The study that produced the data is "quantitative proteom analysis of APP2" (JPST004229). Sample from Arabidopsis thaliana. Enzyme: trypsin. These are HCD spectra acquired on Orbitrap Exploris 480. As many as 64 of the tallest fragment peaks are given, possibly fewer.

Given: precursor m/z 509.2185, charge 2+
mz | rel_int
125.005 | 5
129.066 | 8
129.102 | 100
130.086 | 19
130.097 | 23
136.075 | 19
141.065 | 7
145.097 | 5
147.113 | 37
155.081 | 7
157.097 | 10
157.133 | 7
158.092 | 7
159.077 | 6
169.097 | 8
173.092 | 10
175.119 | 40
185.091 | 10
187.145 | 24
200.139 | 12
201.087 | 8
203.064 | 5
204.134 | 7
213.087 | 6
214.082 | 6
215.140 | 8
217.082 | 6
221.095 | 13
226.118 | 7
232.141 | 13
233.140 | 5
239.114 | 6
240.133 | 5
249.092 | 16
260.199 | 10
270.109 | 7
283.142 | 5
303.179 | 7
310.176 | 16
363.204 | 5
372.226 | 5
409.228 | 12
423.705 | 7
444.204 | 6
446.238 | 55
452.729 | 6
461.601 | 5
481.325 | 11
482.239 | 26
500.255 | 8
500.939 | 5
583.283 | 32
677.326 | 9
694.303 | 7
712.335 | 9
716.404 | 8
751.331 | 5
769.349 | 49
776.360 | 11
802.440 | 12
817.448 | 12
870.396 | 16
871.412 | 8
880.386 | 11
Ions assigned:
175.119 → y1+
482.239 → y4+
583.283 → y5+
712.335 → y6+
769.349 → y7+
870.396 → y8+
249.092 → b2+
158.092 → y1-NH3+
283.142 → y5-H2O++
694.303 → y6-H2O+
751.331 → y7-H2O+
185.091 → b2-CH4SO+
221.095 → a2+
136.075 → imm(Y)
Candidate peptides:
1) M(ox)TGETGSYR [very strong]
Chemical formula: C40H64N12O17S
Cleavages seen: 6 of 8
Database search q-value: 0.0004
Protein: Serine/threonine-protein kinase VIK (VIK, Q9XI87)
Protein's organism: Arabidopsis thaliana
Measured neutral mass: 1016.422 Da
Residues the ladder does not order: G6-Y8